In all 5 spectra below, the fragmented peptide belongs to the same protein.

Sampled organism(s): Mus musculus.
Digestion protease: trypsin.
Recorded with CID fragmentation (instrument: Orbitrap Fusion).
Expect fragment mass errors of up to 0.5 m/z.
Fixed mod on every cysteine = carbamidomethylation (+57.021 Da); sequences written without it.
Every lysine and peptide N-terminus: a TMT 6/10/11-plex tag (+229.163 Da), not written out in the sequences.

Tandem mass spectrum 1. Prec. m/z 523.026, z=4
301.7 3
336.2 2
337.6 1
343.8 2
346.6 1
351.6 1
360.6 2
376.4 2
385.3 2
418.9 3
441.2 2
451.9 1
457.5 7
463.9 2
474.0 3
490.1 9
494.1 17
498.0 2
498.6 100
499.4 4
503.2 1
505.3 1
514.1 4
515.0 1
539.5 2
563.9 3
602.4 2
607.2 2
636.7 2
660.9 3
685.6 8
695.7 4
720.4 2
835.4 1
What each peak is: 301.7: y3++ +PEK, 563.9: y5++ +KS(+79.97), 685.6: y7++ +DQ, 720.4: b4, 660.9: b7++ +DQK, 636.7: y7-H3PO4++, 695.7: b8-H3PO4++, 498.6: parent-H3PO4++++
Ranked matches:
#1 EM(+15.99)TLDQKS(+79.97)PEK (confidence 0.99)

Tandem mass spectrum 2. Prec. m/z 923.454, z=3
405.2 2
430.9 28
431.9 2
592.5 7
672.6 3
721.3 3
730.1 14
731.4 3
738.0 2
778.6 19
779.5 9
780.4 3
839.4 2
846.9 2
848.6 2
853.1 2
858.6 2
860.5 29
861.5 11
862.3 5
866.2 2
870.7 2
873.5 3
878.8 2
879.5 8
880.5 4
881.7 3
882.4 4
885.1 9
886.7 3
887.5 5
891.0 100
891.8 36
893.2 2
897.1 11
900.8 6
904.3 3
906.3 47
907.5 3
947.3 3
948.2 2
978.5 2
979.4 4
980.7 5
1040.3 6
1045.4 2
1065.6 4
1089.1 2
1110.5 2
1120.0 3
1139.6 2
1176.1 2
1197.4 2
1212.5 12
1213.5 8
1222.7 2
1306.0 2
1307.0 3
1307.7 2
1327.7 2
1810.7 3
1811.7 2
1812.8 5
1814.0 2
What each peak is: 592.5: y3 +SEK, 778.6: y5 +GE, 879.5: y6 +T, 978.5: y7 +V, 1065.6: y8 +S, 1212.5: y9 +F, 1327.7: y10 +D, 906.3: y14++, 848.6: y13-H2O++, 860.5: b4-H3PO4, 430.9: b4-H3PO4++, 672.6: b8-H3PO4++, 730.1: b9-H3PO4++, 846.9: b11-H3PO4++, 947.3: b13-H3PO4++, 1040.3: b15-H3PO4++, 891.0: parent-H3PO4+++, 779.5: y5 13C, 861.5: b4-H3PO4 13C, 880.5: y6 13C, 1213.5: y9 13C
Ranked matches:
#1 GFKS(+79.97)PPCEDFSVTGESEK (confidence 0.99)

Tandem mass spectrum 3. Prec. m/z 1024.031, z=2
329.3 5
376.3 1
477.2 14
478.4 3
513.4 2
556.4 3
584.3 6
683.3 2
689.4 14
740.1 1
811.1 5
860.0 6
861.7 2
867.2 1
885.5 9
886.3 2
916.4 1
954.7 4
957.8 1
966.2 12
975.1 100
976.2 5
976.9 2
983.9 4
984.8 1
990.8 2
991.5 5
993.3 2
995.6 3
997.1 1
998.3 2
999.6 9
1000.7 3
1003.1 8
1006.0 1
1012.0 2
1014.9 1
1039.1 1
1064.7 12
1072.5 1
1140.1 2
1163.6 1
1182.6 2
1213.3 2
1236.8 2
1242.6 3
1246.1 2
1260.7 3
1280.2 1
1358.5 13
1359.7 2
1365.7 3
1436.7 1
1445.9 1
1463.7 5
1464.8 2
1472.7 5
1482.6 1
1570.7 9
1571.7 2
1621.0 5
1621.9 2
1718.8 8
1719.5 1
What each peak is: 477.2: y2 +TK, 689.4: y4 +PD, 885.5: y6 +PV, 1463.7: y11, 1718.8: y14 +PSA, 860.0: y14++, 329.3: b1 +V, 584.3: b4 +PSA, 995.6: b8, 1358.5: b11 +S(+79.97)PV, 1570.7: b13 +PD, 1163.6: y8-H2O, 1365.7: y11-H3PO4, 1436.7: y12-H3PO4, 1621.0: y14-H3PO4, 1064.7: b9-H3PO4, 1242.6: b10-NH3, 1260.7: b11-H3PO4, 1472.7: b13-H3PO4, 556.4: a4, 975.1: parent-H3PO4++, 478.4: y2 13C, 886.3: y6 13C, 1359.7: b11 13C, 1464.8: y11 13C, 1571.7: b13 13C, 1621.9: y14-H3PO4 13C
Ranked matches:
#1 VPSAPGQES(+79.97)PVPDTK (confidence 0.99)

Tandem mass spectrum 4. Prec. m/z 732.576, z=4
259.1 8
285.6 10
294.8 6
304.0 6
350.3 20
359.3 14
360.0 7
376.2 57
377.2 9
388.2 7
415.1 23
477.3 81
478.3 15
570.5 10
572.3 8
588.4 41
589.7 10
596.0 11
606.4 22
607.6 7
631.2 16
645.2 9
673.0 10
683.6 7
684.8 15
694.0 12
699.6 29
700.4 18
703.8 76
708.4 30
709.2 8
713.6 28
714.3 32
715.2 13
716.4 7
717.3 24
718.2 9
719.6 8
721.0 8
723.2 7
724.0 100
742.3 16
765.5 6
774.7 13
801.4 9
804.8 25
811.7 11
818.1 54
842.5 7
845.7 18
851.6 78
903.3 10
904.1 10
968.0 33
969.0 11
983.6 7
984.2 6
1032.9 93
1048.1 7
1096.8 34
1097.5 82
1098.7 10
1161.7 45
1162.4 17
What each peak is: 376.2: y1 +K, 477.3: y2 +T, 606.4: y3 +E, 801.4: b5, 714.3: b10++, 903.3: b13++ +PS(+79.97)D, 968.0: b14++ +E, 1032.9: b15++ +E, 1096.8: b16++ +E, 1161.7: b17++ +E, 359.3: y1-NH3, 983.6: b15-H3PO4++, 1048.1: b16-H3PO4++, 708.4: parent-H3PO4++++, 377.2: y1 13C, 478.3: y2 13C
Ranked matches:
#1 AELEEMEEVHPS(+79.97)DEEEEETK (confidence 0.99)

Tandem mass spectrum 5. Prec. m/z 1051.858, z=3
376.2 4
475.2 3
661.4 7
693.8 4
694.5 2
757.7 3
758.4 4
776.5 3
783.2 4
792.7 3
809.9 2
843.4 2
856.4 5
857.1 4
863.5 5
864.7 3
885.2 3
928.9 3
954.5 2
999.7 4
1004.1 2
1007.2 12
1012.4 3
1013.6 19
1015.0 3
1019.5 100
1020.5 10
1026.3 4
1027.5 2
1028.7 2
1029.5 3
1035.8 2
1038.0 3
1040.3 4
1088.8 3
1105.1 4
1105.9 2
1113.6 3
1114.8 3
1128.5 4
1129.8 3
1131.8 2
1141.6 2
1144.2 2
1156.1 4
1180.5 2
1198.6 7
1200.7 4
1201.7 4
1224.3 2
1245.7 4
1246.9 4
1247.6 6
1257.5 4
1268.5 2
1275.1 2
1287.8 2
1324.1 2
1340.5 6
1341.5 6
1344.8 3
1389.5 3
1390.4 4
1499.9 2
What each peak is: 376.2: y1 +K, 475.2: y2 +V, 661.4: y3 +W, 776.5: y4 +D, 863.5: y5 +S, 1113.6: y7 +SY, 1200.7: y8 +S, 1344.8: y10 +GS, 1013.6: y15++, 999.7: b5, 792.7: b10-H3PO4++, 856.4: b11-H3PO4++, 885.2: b12-H3PO4++, 1019.5: parent-H3PO4+++, 1114.8: y7 13C, 1201.7: y8 13C
Ranked matches:
#1 KVAELEEEQS(+79.97)QGSSSYSDWVK (confidence 0.98)

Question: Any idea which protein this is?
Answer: Microtubule-associated protein 1A (Map1a, Q9QYR6).